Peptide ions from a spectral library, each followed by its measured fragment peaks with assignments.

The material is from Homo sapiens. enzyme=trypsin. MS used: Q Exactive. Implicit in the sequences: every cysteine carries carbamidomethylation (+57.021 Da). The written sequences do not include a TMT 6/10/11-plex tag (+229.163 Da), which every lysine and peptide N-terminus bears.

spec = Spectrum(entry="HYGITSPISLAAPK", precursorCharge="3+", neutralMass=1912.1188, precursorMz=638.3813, m_z=np.array([110.071, 116.070, 120.081, 132.141, 136.076, 157.098, 169.133, 171.076, 173.128, 173.150, 176.160, 183.149, 185.092, 186.153, 188.160, 201.123, 211.144, 230.170, 237.168, 248.180, 268.129, 273.212, 280.165, 298.175, 301.242, 315.258, 318.212, 331.254, 339.234, 343.254, 350.702, 362.206, 367.199, 367.229, 375.273, 376.275, 390.201, 401.228, 444.741, 473.328, 473.368, 475.289, 490.323, 502.294, 530.292, 539.339, 544.366, 556.296, 587.313, 615.401, 672.402, 700.399, 757.415, 773.443, 783.435, 801.442, 815.515, 826.439, 852.456, 860.482, 870.467, 888.478, 967.517, 1167.628]), i=np.array([30, 3, 9, 4, 9, 3, 3, 5, 9, 7, 6, 19, 3, 7, 5, 11, 8, 96, 8, 21, 7, 3, 27, 10, 3, 4, 4, 3, 9, 12, 10, 9, 4, 33, 3, 66, 12, 4, 11, 100, 3, 4, 4, 4, 16, 9, 14, 3, 71, 11, 31, 32, 3, 3, 25, 12, 6, 11, 36, 5, 44, 19, 11, 5]), assignment=["immonium H", "", "", "", "immonium Y", "int(SP-28)", "", "", "int(IS-28)", "", "", "int(PI-28)", "int(SP)", "", "", "int(IS)", "int(PI)", "whole tag", "y2^2+", "", "", "", "int(SPI-18)", "int(SPI)", "", "", "", "", "a1", "", "b4^2+", "", "", "b1", "", "y1", "", "b5^2+", "b6^2+", "y2", "", "", "", "a2", "b2", "", "y3", "", "b3", "y4", "a4", "b4", "", "", "b5-18", "b5", "y6", "", "", "a6", "b6-18", "b6", "b7-18", "b9-18"])
Conf.: 99%

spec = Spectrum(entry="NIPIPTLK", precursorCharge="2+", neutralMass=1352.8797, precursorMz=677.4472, m_z=np.array([110.071, 120.081, 171.113, 173.150, 176.160, 178.250, 181.097, 183.149, 186.153, 188.160, 189.097, 199.108, 200.139, 211.144, 221.160, 229.167, 230.170, 248.181, 273.212, 294.181, 299.192, 300.223, 312.192, 316.218, 334.244, 343.210, 343.254, 344.213, 376.276, 409.245, 412.275, 429.303, 433.263, 456.296, 457.297, 489.360, 510.360, 528.320, 532.344, 554.350, 569.378, 572.396, 590.408, 600.392, 639.439, 643.434, 650.406, 667.434, 669.449, 686.457, 687.460, 739.472, 742.480, 800.544, 865.531, 879.587, 897.596, 1010.682, 1195.758, 1196.760, 1198.772]), i=np.array([4, 1, 1, 4, 5, 2, 2, 6, 3, 4, 1, 3, 1, 5, 1, 1, 48, 2, 2, 3, 1, 1, 2, 20, 1, 2, 1, 100, 25, 1, 2, 41, 2, 1, 43, 13, 3, 1, 4, 9, 1, 1, 6, 2, 8, 3, 1, 13, 6, 1, 87, 1, 1, 6, 2, 1, 24, 2, 2, 4, 4]), assignment=["", "", "int(PT-28)", "", "", "", "int(PT-18)", "int(IP-28)", "", "", "", "int(PT)", "", "int(IP)", "", "", "whole tag", "", "", "int(IPT-18)", "", "", "int(IPT)", "a1", "", "", "", "b1", "y1", "int(PIPT)", "", "a2", "", "", "b2", "y2", "", "", "", "b3", "", "y3-18", "y3", "", "a4", "", "b4-17", "b4", "y4-18", "", "y4", "", "", "y5", "b6", "y6-18", "y6", "y7", "", "", ""])
Conf.: 99%

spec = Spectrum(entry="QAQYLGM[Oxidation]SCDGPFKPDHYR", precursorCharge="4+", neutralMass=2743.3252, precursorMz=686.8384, m_z=np.array([101.071, 110.071, 124.039, 133.043, 136.076, 175.119, 176.160, 178.245, 188.160, 205.064, 230.170, 248.181, 249.160, 279.166, 301.129, 330.234, 338.183, 350.146, 358.229, 376.276, 401.271, 402.254, 429.266, 446.293, 458.215, 475.242, 515.338, 517.309, 529.330, 556.326, 557.325, 590.271, 631.414, 643.848, 644.382, 659.410, 670.296, 692.393, 720.388, 746.379, 757.467, 805.476, 814.470, 817.417, 833.471, 845.904, 871.487, 884.434, 890.493, 986.510, 991.540, 1044.580, 1187.599, 1191.651, 1214.666, 1265.805, 1288.700, 1328.711, 1345.723, 1372.792, 1460.749, 1620.777, 1707.811, 1847.868]), i=np.array([3, 16, 6, 4, 62, 17, 3, 12, 3, 5, 44, 4, 3, 4, 3, 5, 6, 3, 26, 5, 4, 3, 29, 18, 3, 52, 3, 6, 14, 3, 100, 3, 3, 3, 8, 5, 4, 16, 57, 4, 4, 3, 3, 8, 9, 3, 7, 3, 15, 3, 3, 6, 4, 2, 5, 6, 7, 5, 36, 32, 7, 3, 6, 8]), assignment=["immonium Q", "immonium H", "", "immonium C(cam)", "immonium Y", "y1", "", "", "", "int(GM[Oxidation])", "whole tag", "", "", "", "int(HY)", "a1", "y2", "int(PDH)", "b1", "", "a2", "", "b2", "", "y3-17", "y3", "", "", "a3", "", "b3", "y4", "", "", "", "int(GPFK)", "y5-17", "a4", "b4", "", "", "a5", "int(PFKPD)", "", "b5", "y12-17^2+", "", "", "b6", "", "", "y6", "", "y7", "", "", "y8", "", "y9", "", "y10", "y11", "y12", "y14-64"])
Conf.: 99%

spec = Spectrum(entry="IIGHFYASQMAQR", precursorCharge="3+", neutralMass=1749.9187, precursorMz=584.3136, m_z=np.array([101.071, 103.047, 110.072, 112.087, 116.063, 120.081, 136.076, 158.092, 167.093, 175.119, 176.160, 200.103, 207.113, 216.098, 230.170, 235.108, 248.181, 268.141, 269.123, 283.144, 286.151, 303.178, 311.139, 315.259, 331.143, 340.162, 343.254, 347.137, 357.189, 366.219, 374.215, 376.280, 415.285, 418.176, 428.344, 456.339, 469.293, 473.327, 481.281, 488.229, 489.355, 505.254, 513.360, 577.353, 602.446, 605.351, 606.430, 616.289, 622.423, 633.313, 636.434, 650.419, 720.347, 769.490, 791.382, 797.488, 938.431, 946.597, 954.446, 1101.514, 1102.513, 1104.717]), i=np.array([8, 2, 100, 2, 2, 71, 17, 3, 4, 13, 2, 3, 2, 6, 22, 2, 6, 2, 4, 6, 4, 2, 2, 11, 2, 3, 16, 2, 2, 2, 3, 4, 3, 2, 1, 10, 2, 2, 2, 2, 3, 3, 60, 1, 2, 2, 4, 2, 34, 3, 1, 44, 9, 4, 12, 7, 2, 2, 8, 2, 4, 33]), assignment=["immonium Q", "", "immonium H", "immonium R-17", "", "immonium F", "immonium Y", "y1-17", "", "y1", "", "int(AQ)", "int(YA-28)", "int(SQ)", "whole tag", "int(YA)", "", "", "", "int(FY-28)", "y2-17", "y2", "int(FY)", "a1", "int(QMA)", "", "b1", "int(SQM)", "y3-17", "", "y3", "", "", "int(ASQM)", "a2", "b2", "", "", "", "y4-17", "", "y4", "b3", "", "", "", "", "y5-17", "a4", "y5", "", "b4", "y6", "a5", "y7", "b5", "", "", "y8", "y9", "", ""])
Conf.: 99%